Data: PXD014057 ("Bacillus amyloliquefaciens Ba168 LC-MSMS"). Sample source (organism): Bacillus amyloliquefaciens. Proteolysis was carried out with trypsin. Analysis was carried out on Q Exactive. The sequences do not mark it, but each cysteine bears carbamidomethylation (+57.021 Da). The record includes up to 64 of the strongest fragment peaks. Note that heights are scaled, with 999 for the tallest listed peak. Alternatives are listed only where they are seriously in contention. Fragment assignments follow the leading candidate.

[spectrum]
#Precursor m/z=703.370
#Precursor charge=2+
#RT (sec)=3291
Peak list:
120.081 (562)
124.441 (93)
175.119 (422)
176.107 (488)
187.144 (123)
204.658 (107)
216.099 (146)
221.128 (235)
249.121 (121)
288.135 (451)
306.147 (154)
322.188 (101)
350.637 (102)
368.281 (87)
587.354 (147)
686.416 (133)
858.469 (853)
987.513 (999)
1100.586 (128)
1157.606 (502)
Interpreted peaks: immonium F 120.08, y1 175.12, a2 221.13, b2 249.12, b3-H2O 288.14, b3 306.15, y5 587.35, y6 686.42, y8 858.47, y9 987.51, y10 1100.59, y11 1157.61
Proposed peptide: FTGLEGDVLAIDR
Match confidence: very strong, 99%
Mods: none | Bond coverage: 7 of 12 | Residues the ladder does not order: F1-T2, G6-D7, L9-D12